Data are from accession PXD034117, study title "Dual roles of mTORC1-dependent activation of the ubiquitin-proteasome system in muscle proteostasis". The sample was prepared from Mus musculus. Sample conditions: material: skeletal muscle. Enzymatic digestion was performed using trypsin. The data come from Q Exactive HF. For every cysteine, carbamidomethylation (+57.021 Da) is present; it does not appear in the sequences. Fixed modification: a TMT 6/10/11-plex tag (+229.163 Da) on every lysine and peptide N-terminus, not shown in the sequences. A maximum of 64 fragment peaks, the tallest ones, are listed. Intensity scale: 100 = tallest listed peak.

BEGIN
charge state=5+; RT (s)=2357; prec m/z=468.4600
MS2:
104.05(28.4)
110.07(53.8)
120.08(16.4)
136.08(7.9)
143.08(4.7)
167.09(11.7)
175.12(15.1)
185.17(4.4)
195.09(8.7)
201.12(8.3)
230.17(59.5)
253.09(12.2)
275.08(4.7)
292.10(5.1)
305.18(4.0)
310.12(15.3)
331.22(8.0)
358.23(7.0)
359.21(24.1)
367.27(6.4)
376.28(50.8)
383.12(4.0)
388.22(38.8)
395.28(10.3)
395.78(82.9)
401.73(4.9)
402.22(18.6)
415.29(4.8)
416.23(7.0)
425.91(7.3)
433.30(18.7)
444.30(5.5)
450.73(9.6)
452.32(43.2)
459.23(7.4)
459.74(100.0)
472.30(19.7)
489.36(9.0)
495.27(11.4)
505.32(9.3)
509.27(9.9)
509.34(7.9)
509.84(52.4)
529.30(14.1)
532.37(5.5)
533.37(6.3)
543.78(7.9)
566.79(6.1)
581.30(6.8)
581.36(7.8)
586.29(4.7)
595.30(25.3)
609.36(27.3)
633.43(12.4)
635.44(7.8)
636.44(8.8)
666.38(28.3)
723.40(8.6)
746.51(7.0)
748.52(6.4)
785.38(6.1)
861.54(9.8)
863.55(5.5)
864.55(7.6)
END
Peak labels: y1 at 376.28, y2++ at 367.27, y3++ at 395.78, y4++ at 452.32, y5++ at 509.84, b1 at 359.21, b2 at 472.30, b3 at 609.36, b3++ at 305.18, b4 at 666.38, b5++ at 402.22, b6++ at 459.74, b7++ at 509.27, b8++ at 566.79, b9++ at 595.30, b6-H2O++ at 450.73, b9-H2O++ at 586.29, a1 at 331.22, a2 at 444.30, a3 at 581.36, internal-HG-CO at 167.09, internal-HG at 195.09, internal-HD at 253.09, internal-GHD at 310.12, internal-GK at 415.29, imm(M) at 104.05, imm(H) at 110.07, whole tag at 230.17
Interpretation: EIHGHDVDGMDLGKK
Match probability: 90%
Chemical formula: C93[13C]12H171N24[15N]3O30S
Monoisotopic mass: 2337.2720 Da
Mass error: -3.6 ppm
Share of listed intensity explained: 69%
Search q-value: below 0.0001
Precursor neutral mass: 2337.264 Da
Residues whose order the peaks leave open: none